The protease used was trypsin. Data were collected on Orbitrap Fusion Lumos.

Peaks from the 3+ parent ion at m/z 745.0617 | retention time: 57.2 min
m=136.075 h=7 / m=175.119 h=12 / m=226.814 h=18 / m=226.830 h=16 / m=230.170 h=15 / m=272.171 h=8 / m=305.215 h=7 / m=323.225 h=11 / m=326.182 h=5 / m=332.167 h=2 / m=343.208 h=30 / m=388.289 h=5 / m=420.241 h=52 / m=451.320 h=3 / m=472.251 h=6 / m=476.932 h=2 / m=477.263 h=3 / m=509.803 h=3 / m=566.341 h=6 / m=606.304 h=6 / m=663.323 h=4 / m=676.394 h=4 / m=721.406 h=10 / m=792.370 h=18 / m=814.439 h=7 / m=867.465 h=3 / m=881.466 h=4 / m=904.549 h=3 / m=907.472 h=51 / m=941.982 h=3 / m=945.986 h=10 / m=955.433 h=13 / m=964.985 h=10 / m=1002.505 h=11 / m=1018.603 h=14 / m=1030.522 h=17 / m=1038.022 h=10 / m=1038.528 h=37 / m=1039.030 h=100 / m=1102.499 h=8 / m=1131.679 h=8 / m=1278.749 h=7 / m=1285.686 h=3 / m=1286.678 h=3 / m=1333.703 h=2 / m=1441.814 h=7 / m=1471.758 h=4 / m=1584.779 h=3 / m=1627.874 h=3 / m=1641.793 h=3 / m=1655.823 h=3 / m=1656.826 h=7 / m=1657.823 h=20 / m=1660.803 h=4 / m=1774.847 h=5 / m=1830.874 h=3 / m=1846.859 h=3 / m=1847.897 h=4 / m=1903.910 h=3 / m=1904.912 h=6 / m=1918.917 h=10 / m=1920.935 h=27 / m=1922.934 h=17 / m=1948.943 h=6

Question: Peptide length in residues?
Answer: It contains 14 residues.

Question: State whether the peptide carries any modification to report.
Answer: Yes. To report: a TMTpro tag on the N-terminus, deamidation on N1 and a TMTpro tag on K10.

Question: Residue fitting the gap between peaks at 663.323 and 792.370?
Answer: With a residue mass of 129.043, glutamate (E) matches the gap of 129.047.

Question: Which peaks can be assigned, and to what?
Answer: 175.119 is y1 +R, 343.208 is y3 +PA, 472.251 is y4 +E, 904.549 is y5 +K[TMTpro], 1018.603 is y6 +N, 509.803 is y6^2, 1131.679 is y7 +I, 566.341 is y7^2, 1278.749 is y8 +F, 1441.814 is y9 +Y, 721.406 is y9^2, 1627.874 is y11 +GE, 814.439 is y11^2, 907.472 is y13^2 +GE, 420.241 is b1 +[TMTpro]-N[Deamidated], 477.263 is b2 +G, 606.304 is b3 +E, 663.323 is b4 +G, 792.370 is b5 +E, 955.433 is b6 +Y, 1102.499 is b7 +F, 881.466 is b10^2 +INK[TMTpro], 945.986 is b11^2 +E, 326.182 is y3-NH3, 676.394 is internal NK[TMTpro]E, 136.075 is immonium Y, 305.215 is intact tag

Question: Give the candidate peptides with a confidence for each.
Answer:
* [TMTpro]-N[Deamidated]GEGEYFINK[TMTpro]EPAR 0.99

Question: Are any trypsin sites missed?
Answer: 1 left uncut: after K10.

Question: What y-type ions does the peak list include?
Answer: y1, y3, y4, y5, y6, y7, y8, y9, y11 and y13.

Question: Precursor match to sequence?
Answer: Theoretical m/z 745.0630; mass error -1.8 ppm.